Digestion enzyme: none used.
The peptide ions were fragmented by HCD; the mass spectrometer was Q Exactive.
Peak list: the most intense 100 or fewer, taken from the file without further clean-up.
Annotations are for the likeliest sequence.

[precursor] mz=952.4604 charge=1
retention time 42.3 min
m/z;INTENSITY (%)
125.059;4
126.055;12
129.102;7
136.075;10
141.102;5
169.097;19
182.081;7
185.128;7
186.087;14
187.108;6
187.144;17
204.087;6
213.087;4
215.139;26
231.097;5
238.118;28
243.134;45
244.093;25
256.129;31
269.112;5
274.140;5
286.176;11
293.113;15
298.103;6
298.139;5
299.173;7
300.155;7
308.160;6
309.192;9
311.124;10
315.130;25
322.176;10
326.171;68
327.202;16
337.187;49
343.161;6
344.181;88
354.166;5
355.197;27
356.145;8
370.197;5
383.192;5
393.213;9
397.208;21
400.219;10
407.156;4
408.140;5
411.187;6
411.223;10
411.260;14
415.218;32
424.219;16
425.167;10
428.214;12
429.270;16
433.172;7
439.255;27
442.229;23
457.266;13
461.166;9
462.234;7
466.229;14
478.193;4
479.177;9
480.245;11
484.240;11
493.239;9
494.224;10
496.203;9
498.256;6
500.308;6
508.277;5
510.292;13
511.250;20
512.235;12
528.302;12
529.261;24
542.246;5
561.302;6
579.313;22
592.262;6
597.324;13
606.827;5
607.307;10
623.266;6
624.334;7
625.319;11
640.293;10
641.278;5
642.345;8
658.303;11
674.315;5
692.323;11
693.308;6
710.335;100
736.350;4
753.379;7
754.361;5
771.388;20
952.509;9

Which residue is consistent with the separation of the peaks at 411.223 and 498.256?
Observed 87.033, residue mass 87.032, matched to serine (S).

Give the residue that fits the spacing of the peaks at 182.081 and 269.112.
That is a gap of 87.031, so it matches serine (S) (residue mass 87.032).

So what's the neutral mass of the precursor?
Take the m/z, subtract 1.00728, multiply what remains by 1, and you get 951.453 Da.

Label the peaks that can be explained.
Imm-Y 136.075
y1 182.081
a2 215.139
int PAS-H2O 238.118
b2 243.134
int PAS 256.129
y2 269.112
int SVS 274.140
int PASV 355.197
y3 356.145
b4-H2O 393.213
b4 411.223
int PASVS 442.229
b5-H2O 480.245
b5 498.256
int PASVSS 529.261
y5 542.246
b6-H2O 579.313
b6 597.324
y7-H2O 692.323
y7 710.335
b8-H2O 753.379
b8 771.388

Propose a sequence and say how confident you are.
EIPASVSSY
Match confidence: 0.98
Could also be: nothing close
Likely interfering peptide: IETIANEY, 1+, precursor 952.46. Ions: y2 311.124, b3 344.181, y3 425.167, b4 457.266, y4 496.203, b5 528.302, b6 642.345